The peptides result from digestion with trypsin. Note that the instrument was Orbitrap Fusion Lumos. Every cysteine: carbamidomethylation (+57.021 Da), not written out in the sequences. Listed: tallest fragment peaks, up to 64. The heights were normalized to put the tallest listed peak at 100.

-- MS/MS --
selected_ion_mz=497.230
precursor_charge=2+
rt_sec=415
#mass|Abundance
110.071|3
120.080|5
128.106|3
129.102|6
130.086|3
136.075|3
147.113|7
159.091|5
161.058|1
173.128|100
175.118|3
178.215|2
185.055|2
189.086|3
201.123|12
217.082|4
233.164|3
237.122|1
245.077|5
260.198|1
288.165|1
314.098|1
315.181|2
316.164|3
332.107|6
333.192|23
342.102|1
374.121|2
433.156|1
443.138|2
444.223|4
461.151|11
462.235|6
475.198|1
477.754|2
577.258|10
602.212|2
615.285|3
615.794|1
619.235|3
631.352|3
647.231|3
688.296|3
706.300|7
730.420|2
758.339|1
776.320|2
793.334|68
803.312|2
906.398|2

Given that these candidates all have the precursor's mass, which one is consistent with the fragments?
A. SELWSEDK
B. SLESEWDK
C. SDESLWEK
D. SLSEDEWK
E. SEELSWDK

SLSEDEWK, choice D.

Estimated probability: 0.99
What each peak is: y1-18 at 129.102, y1-17 at 130.086, y1 at 147.113, imm W at 159.091, a2 at 173.128, internal SE-28 at 189.086, b2 at 201.123, internal SE at 217.082, internal ED at 245.077, internal SED-18 at 314.098, y2-18 at 315.181, y2-17 at 316.164, internal SED at 332.107, y2 at 333.192, internal EDE at 374.121, y3-18 at 444.223, internal SEDE at 461.151, y3 at 462.235, y4 at 577.258, y5-18 at 688.296, y5 at 706.300, y6 at 793.334